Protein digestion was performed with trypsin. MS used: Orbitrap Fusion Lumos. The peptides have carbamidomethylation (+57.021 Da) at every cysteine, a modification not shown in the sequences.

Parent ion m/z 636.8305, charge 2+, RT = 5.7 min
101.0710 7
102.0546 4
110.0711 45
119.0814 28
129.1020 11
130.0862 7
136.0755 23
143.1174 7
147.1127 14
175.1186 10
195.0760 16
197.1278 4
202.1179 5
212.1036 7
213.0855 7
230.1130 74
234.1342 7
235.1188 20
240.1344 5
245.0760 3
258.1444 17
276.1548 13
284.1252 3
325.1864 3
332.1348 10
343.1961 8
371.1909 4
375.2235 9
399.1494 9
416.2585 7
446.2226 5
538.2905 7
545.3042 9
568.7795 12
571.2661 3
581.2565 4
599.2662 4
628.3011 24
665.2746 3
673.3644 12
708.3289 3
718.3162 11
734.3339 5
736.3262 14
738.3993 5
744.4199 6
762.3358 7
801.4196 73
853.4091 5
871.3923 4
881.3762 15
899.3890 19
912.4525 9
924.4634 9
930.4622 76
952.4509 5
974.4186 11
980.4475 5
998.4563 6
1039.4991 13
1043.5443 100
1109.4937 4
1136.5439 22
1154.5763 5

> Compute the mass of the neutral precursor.
Computed: 1271.646 Da. Method: (m/z − 1.00728) × 2.

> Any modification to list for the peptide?
No reportable modification.

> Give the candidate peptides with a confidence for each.
#1 TQLEGAQEQIR | 99%

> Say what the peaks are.
101.0710 [imm. Q], 102.0546 [imm. E], 175.1186 [y1], 202.1179 [a2], 212.1036 [b2-H2O], 213.0855 [b2-NH3], 230.1130 [b2], 325.1864 [b3-H2O], 343.1961 [b3], 371.1909 [internal-QLE], 416.2585 [y3], 545.3042 [y4], 673.3644 [y5], 801.4196 [y7], 912.4525 [y8-H2O], 930.4622 [y8], 1043.5443 [y9], 1154.5763 [y10-NH3]

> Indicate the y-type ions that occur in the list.
y1, y3, y4, y5, y7, y8 and y9.

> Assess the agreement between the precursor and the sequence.
Calc. m/z 636.8308, error -0.4 ppm.